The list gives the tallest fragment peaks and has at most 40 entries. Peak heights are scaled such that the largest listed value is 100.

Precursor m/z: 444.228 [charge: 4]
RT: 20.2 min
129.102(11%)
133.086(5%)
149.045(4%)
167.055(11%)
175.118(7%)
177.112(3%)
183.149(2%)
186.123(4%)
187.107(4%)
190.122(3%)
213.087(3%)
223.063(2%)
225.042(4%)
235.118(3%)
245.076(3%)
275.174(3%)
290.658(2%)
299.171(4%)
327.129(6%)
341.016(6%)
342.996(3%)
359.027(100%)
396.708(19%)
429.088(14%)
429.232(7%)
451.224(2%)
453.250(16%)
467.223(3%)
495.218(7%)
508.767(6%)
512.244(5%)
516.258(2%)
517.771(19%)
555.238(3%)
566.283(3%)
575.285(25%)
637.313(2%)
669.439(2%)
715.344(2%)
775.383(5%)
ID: GKPDNLDEIGQRFER (prob. 99%)
Mods: none
Explained intensity: 40%
Cleavages seen: 8 of 14
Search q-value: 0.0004
Observed mass: 1772.883 Da
Stretches of unproven order: G1-K2, P3-N5, G10-R12, F13-E14
Explained peaks:
575.285 y9++
517.771 y8++
396.708 y6++
453.250 y7++
175.118 y1
495.218 b5-NH3
508.767 y8-H2O++
327.129 int PDN
133.086 b3-H2O++
775.383 y6-NH3
512.244 b5
186.123 b2
299.171 int IGQ
555.238 int PDNLD
566.283 y9-H2O++
451.224 y3

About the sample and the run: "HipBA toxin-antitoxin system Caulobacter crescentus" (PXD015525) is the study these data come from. The specimen is from Caulobacter vibrioides NA1000. Sample conditions: strain: NA1000; material: cells; genotype: wild type; time: exponential phase; medium: PYE; extract: SCX fraction, IMAC phosphopeptide enrichment. The enzyme used for digestion was trypsin. Data were collected with HCD fragmentation on Q Exactive.